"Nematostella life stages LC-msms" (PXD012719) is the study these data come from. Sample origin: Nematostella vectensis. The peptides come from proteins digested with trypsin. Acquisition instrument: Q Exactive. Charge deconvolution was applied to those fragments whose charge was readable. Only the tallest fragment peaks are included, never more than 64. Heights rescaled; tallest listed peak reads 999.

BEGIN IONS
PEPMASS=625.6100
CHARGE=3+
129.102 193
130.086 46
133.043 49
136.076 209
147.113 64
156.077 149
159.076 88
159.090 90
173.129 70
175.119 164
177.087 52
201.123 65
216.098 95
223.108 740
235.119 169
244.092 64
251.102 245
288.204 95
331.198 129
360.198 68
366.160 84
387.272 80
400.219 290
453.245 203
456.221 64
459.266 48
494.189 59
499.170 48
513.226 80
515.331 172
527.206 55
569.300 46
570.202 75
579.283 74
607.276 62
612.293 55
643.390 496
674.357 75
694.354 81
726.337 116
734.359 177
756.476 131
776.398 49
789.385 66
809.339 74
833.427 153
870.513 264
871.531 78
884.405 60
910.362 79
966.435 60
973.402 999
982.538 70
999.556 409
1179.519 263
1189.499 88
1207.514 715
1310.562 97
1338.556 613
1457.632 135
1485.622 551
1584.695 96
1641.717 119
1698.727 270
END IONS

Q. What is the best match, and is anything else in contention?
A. RPSDIC(cam)EDPHMFVGGAS - high

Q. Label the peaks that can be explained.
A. 973.402: b8 | 1207.514: b10 | 1338.556: b11 | 1485.622: b12 | 1698.727: b15 | 1179.519: a10 | 1457.632: a12 | 1641.717: b14 | 1310.562: a11 | 1584.695: b13 | 216.098: y3-18 | 159.076: y2-18 | 1189.499: b10-18 | 366.160: internal-PHM | 513.226: internal-PHMF | 456.221: b4 | 884.405: y9-18 | 612.293: internal-PHMFV | 177.087: y2 | 133.043: imm. C(cam) | 569.300: b5

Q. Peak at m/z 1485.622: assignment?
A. The m/z 1485.622 peak is b12, meaning the first 12 residues (RPSDICEDPHMF), charge 1+.

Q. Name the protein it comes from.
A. Uncharacterized protein (NEMVEDRAFT_v1g243450, A7S7W7), residues 46 to 62.

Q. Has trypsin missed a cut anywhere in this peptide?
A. No site was missed.